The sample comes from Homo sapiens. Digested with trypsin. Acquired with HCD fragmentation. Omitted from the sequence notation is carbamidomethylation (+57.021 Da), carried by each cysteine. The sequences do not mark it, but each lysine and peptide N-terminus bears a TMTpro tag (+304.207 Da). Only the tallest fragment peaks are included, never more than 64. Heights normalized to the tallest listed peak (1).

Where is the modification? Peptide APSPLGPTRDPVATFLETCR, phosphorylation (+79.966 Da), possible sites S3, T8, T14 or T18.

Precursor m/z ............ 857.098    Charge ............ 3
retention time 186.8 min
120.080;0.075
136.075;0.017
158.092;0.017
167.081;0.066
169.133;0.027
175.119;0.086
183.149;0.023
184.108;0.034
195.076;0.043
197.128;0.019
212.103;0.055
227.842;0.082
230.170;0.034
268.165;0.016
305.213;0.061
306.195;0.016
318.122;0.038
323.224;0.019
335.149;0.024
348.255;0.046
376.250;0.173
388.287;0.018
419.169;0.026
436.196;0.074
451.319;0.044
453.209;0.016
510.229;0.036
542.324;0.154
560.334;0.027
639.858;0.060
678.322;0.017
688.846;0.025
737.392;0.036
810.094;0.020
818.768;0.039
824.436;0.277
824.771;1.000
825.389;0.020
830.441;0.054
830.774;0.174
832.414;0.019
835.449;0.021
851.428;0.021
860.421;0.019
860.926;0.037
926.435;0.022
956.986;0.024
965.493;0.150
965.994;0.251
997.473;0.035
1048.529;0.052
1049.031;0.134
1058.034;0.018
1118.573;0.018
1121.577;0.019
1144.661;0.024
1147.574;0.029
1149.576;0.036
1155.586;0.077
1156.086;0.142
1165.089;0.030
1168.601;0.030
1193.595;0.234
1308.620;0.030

Localization to S3 is in line with y15^2 at 860.421 and y17^2 at 965.493; localization to T8 is not. y17^2 at 965.493, y8 at 997.473 and y10 at 1193.595 can be explained by S3 but not by T14. y3 at 436.196, y17^2 at 965.493 and y10 at 1193.595: consistent with S3, not with T18. The modification is assigned to S3: APS[Phospho]PLGPTRDPVATFLETCR.

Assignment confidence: confident, 98%
Fragment assignments:
824.436	parent-98^3
965.994	y17^2 iso1
1193.595	y10
376.250	b1
542.324	b3-98
965.493	y17^2
175.119	y1
120.080	immonium F
436.196	y3
305.213	intact tag
639.858	b10-98^2
1048.529	y19-98^2
348.255	a1
318.122	y2-17
860.926	y15^2 iso1
997.473	y8
1308.620	y11
419.169	y3-17
688.846	b10^2
956.986	y17-17^2
335.149	y2
926.435	y7
851.428	parent-17^3
825.389	y6
860.421	y15^2
158.092	y1-17
678.322	y5
268.165	PLG internal